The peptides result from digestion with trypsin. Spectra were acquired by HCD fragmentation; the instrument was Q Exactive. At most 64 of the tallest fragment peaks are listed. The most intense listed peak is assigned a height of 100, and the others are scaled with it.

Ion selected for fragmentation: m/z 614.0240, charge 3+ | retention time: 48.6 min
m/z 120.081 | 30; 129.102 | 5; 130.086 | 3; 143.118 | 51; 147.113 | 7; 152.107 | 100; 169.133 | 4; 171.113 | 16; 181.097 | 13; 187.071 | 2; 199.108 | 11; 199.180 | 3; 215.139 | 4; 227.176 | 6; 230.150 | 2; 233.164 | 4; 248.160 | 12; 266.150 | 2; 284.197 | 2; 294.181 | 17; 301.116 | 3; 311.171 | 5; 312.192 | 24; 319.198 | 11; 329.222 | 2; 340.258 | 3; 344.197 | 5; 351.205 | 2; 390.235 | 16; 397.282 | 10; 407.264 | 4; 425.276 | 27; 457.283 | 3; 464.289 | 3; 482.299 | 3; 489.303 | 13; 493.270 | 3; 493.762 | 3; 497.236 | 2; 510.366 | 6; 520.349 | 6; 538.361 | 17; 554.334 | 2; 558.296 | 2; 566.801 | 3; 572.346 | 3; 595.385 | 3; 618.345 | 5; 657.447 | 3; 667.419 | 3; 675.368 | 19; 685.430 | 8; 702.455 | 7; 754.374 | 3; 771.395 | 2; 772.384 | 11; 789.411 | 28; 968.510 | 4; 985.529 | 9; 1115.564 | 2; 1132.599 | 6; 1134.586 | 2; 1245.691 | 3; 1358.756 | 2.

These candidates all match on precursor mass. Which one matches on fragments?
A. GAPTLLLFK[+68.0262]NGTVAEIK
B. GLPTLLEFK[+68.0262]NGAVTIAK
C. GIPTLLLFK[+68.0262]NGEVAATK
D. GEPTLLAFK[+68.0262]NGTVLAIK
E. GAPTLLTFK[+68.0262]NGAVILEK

Selected: C, GIPTLLLFK[+68.0262]NGEVAATK. Matched b and y ions per candidate: 1 for A, 6 for B, 16 for C, 2 for D and 1 for E.

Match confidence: 99%
Peak identities:
- immonium F, 120.081
- y1-H2O, 129.102
- y1-NH3, 130.086
- a2, 143.118
- y1, 147.113
- b2, 171.113
- internal PT-H2O, 181.097
- internal GE, 187.071
- internal PT, 199.108
- internal LL-CO, 199.180
- internal TL, 215.139
- internal LL, 227.176
- y2-H2O, 230.150
- y2, 248.160
- internal IPT-H2O, 294.181
- internal NGE, 301.116
- internal K[+68.0262]N, 311.171
- internal IPT, 312.192
- y3, 319.198
- internal LLL, 340.258
- internal FK[+68.0262], 344.197
- b4-H2O, 351.205
- y4, 390.235
- internal IPTL, 425.276
- internal LFK[+68.0262], 457.283
- b5-H2O, 464.289
- b5, 482.299
- y5, 489.303
- y9++, 493.270
- internal K[+68.0262]NGE, 497.236
- internal PTLLL, 538.361
- y10-NH3++, 558.296
- y10++, 566.801
- b6, 595.385
- y6, 618.345
- y7, 675.368
- internal PTLLLF, 685.430
- y8-H2O, 771.395
- y8-NH3, 772.384
- y8, 789.411
- y9-NH3, 968.510
- y9, 985.529
- y10-NH3, 1115.564
- y10, 1132.599
- y11, 1245.691